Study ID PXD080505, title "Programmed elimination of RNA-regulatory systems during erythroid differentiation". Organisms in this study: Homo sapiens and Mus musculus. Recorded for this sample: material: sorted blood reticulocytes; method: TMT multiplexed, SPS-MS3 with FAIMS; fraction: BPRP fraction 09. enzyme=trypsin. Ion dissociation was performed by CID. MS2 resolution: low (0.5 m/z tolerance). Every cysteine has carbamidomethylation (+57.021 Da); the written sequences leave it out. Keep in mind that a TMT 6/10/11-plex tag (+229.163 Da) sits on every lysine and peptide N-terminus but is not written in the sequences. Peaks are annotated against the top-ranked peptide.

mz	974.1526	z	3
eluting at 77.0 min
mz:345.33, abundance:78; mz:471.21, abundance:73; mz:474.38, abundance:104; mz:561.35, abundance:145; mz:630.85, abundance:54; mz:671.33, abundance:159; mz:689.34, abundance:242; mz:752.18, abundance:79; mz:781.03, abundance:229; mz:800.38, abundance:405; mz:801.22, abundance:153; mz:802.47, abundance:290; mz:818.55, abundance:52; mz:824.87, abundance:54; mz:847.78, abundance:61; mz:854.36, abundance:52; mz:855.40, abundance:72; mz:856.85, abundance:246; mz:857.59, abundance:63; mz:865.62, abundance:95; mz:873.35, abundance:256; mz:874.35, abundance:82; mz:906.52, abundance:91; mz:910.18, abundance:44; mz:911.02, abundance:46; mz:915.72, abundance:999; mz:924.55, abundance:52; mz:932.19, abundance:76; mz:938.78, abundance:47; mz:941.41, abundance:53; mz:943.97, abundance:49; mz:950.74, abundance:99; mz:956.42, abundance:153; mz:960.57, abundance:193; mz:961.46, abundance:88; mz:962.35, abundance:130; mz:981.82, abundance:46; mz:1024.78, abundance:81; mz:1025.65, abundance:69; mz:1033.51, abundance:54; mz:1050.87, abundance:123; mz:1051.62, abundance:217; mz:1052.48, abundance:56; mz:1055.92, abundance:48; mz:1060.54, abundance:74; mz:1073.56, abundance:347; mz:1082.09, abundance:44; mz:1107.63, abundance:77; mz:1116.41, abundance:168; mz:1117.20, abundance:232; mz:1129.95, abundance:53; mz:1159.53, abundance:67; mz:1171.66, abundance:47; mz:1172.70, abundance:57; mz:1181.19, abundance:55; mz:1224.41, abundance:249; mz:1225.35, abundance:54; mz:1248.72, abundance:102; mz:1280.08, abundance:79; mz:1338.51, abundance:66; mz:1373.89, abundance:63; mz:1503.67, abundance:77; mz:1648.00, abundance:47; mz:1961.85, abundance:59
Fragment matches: 474.38: y4; 561.35: y5; 689.34: y6; 802.47: y7; 873.35: y8; 960.57: y9; 1073.56: y10; 1172.70: y11; 471.21: b2; 800.38: b5; 1159.53: b8; 1503.67: b11; 781.03: b12^2; 924.55: b15^2; 1024.78: b17^2; 1224.41: b21^2; 1373.89: b24^2; 855.40: y8-H2O; 915.72: b15-H2O^2; 1050.87: b18-H2O^2; 1107.63: b19-H2O^2; 1171.66: b20-H2O^2; 671.33: b4 or y6-H2O; 1116.41: b19^2 or y21-H2O^2; 801.22: b5 iso1; 874.35: y8 iso1; 961.46: y9 iso1
Best match: QLAEEPM(ox)DTDQGSTVLSAIQSEVAR (firm, 99%)
Elemental formula: C118[13C]4H203N32[15N]O47S | Precursor error: +0.9 ppm | Explained intensity: 62% | From protein: Isoform 2 of Ubiquitin carboxyl-terminal hydrolase isozyme L5 (Uchl5, Q9WUP7-2) | Position in protein: 241-265 | Order not shown by the fragments: Q1-L2, A3-E5, P6-D8, T9-Q11, S13-T14, E22-A24